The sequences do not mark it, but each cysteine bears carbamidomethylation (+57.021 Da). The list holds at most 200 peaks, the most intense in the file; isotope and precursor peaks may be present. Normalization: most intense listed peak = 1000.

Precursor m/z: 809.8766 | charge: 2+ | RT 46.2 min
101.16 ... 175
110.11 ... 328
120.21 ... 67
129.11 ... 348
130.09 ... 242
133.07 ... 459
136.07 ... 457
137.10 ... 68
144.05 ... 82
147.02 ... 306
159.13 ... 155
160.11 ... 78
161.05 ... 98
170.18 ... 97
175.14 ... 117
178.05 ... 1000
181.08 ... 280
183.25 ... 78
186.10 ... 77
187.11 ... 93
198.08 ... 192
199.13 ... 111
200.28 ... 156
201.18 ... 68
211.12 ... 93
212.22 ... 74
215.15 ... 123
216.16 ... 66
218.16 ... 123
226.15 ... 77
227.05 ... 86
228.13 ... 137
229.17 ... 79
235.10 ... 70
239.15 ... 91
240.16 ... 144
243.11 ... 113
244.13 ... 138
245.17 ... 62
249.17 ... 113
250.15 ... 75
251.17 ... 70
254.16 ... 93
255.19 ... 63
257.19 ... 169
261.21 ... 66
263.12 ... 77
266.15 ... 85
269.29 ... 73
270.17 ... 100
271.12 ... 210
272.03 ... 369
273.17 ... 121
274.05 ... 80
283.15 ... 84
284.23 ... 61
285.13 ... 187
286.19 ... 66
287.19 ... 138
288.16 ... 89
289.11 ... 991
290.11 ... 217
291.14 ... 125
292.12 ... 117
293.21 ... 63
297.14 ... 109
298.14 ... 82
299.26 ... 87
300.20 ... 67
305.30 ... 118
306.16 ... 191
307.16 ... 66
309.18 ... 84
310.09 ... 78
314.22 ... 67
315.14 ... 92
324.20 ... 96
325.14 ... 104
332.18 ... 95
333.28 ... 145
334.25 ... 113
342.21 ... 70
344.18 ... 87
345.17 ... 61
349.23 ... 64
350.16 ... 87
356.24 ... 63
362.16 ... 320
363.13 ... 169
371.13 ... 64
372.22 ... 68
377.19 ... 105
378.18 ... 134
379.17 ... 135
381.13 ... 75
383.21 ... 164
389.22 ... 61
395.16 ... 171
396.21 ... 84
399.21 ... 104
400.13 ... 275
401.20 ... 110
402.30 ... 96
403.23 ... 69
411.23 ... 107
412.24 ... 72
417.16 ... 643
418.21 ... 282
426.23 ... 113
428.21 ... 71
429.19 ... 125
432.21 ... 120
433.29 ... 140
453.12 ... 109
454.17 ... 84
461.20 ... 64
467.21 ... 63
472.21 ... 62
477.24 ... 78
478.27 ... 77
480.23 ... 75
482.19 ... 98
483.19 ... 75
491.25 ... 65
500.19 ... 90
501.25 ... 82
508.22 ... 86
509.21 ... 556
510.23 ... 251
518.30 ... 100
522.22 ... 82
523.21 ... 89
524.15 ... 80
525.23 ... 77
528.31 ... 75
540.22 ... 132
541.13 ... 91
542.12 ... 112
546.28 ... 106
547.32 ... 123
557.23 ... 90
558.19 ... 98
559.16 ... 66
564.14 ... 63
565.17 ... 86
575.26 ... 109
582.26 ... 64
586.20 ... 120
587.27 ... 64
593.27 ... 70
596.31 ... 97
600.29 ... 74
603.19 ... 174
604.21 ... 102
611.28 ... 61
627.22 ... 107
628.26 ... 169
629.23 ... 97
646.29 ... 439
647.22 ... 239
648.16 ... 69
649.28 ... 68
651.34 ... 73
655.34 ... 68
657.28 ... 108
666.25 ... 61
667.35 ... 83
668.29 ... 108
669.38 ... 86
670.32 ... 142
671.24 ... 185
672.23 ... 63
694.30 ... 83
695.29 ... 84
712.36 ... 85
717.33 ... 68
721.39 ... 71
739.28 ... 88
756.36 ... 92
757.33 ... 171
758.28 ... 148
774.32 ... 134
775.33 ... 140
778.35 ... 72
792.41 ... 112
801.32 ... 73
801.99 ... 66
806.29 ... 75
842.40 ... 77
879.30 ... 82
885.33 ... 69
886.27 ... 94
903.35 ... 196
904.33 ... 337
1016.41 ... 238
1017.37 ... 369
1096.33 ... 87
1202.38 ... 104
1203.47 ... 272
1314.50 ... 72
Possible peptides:
1. CQQWLEQHFGSAK	0.99
Mods: only the fixed ones
Error: +1.8 ppm
Explained intensity: 29%
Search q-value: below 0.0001
Stretches of unproven order: C1-Q2
Peak annotations: 147.02 -> y1; 218.16 -> y2; 362.16 -> y4; 509.21 -> y5; 646.29 -> y6; 774.32 -> y7; 903.35 -> y8; 1016.41 -> y9; 289.11 -> b2; 417.16 -> b3; 603.19 -> b4; 1314.50 -> b10; 129.11 -> y1-H2O; 344.18 -> y4-H2O; 491.25 -> y5-H2O; 628.26 -> y6-H2O; 756.36 -> y7-H2O; 757.33 -> y7-NH3; 885.33 -> y8-H2O; 271.12 -> b2-H2O; 272.03 -> b2-NH3; 400.13 -> b3-NH3; 586.20 -> b4-NH3; 133.07 -> a1; 110.11 -> immonium H; 159.13 -> immonium W; 510.23 -> y5 isotope; 647.22 -> y6 isotope

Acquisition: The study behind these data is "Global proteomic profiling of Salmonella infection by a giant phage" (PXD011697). organism=Salmonella phage SPN3US. Sample details: material: cells; medium: M9CA medium with glucose. The protein sample was treated with trypsin for digestion. Run on Orbitrap Fusion Lumos. MS2 resolution: low (0.5 m/z tolerance).